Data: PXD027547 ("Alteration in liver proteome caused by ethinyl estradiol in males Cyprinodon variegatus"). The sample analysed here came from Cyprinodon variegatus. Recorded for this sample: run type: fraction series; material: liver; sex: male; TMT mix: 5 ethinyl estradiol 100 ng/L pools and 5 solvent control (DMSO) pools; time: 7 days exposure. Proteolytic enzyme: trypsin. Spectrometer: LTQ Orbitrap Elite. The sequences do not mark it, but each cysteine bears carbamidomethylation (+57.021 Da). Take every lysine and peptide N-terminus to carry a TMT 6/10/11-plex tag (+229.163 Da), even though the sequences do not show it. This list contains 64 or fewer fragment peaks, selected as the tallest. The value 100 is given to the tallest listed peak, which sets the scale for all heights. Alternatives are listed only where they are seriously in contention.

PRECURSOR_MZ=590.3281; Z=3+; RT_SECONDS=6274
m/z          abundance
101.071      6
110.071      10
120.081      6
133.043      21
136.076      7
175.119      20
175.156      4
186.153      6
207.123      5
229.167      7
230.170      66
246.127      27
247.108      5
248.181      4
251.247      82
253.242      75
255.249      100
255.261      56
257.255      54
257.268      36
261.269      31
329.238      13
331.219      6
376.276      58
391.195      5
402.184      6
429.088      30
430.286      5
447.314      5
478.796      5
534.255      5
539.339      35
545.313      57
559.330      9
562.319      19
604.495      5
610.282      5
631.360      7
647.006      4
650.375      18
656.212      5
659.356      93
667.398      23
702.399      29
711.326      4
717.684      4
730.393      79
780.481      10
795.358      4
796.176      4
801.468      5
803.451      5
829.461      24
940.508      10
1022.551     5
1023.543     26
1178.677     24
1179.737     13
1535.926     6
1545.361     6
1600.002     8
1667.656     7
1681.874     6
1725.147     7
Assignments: 101.07 imm Q, 133.04 imm C(cam), 136.08 imm Y, 230.17 tag ion, 329.24 b1, 376.28 y1, 430.29 b2, 539.34 y2, 545.31 b3, 631.36 a4, 650.38 y3-NH3, 659.36 b4, 667.40 y3, 702.40 a5, 730.39 b5, 780.48 y4, 801.47 a6, 829.46 b6, 940.51 y5, 1022.55 y6-NH3
Peptide: VTDNAVCLQYK
Match confidence: confident
Other candidates: none
Chemical formula: C72[13C]8H131N17[15N]2O23S; Monoisotopic mass: 1767.9595 Da; Mass error: +1.7 ppm; Protein: Signal recognition particle 9 kDa protein (A0A3Q2DKC9); Residues: 42-52; Taxon: Cyprinodon variegatus; Measured neutral mass: 1767.962 Da; Order taken from the database: none